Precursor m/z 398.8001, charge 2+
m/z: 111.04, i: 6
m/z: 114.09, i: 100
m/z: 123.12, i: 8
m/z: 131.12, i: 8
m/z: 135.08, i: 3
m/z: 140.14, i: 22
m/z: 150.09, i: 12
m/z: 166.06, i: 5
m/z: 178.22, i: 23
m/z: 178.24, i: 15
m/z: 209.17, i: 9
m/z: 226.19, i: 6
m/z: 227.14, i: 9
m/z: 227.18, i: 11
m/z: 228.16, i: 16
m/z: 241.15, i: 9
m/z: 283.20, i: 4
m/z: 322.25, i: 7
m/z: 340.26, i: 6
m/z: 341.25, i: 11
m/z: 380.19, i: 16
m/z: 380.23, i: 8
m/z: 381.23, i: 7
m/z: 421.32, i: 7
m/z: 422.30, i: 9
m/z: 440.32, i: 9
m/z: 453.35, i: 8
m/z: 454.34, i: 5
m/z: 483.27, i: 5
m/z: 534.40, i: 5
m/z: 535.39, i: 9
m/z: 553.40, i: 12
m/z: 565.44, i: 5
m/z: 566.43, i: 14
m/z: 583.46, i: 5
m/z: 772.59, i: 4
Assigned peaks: no assignments
Match: not identified
Precursor neutral mass: 795.586 Da

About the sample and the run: Palaeoproteomic study of Late Middle Pleistocene teeth from two cave sites in southern China, covering fauna and hominin specimens, to test endogeneity of dental proteomes, estimate sex of hominin individuals from amelogenin peptides and assess phylogenetic placement. Enamel and dentine proteins were acid-extracted and analysed by LC-MS/MS, with extraction blanks included. Conditions of this sample: method: data-dependent acquisition. Protease: trypsin. The spectra were recorded with HCD fragmentation.